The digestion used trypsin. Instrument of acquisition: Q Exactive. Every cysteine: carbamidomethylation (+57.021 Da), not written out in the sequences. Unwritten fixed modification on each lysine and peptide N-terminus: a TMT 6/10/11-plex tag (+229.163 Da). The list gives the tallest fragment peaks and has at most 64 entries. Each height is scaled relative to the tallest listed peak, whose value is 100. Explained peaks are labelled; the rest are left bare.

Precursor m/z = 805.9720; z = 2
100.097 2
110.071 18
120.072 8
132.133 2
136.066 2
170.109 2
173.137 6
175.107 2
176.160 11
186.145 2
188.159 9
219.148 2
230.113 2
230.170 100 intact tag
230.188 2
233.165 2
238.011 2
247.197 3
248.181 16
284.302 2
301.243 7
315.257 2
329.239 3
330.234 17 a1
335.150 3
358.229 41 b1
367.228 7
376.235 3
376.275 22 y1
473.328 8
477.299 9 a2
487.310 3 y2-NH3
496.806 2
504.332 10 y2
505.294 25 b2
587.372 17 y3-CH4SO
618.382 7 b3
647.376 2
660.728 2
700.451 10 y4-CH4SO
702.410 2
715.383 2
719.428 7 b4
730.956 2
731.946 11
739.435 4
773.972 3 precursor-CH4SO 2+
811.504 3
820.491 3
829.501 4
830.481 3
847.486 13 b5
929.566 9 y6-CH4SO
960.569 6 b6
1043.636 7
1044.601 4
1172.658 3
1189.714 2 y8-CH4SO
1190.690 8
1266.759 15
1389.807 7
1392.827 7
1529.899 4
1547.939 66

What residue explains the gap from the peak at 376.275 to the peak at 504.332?
The observed gap, 128.057, agrees with the residue mass of glutamine (Q), 128.059.

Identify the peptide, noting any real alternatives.
QFLTQLM(ox)QK - high

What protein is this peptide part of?
Splicing factor 3A subunit 1 (SF3A1, Q15459), residues 180 to 188.

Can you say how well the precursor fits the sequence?
Since the calculated m/z is 805.9706, the error works out to +1.7 ppm.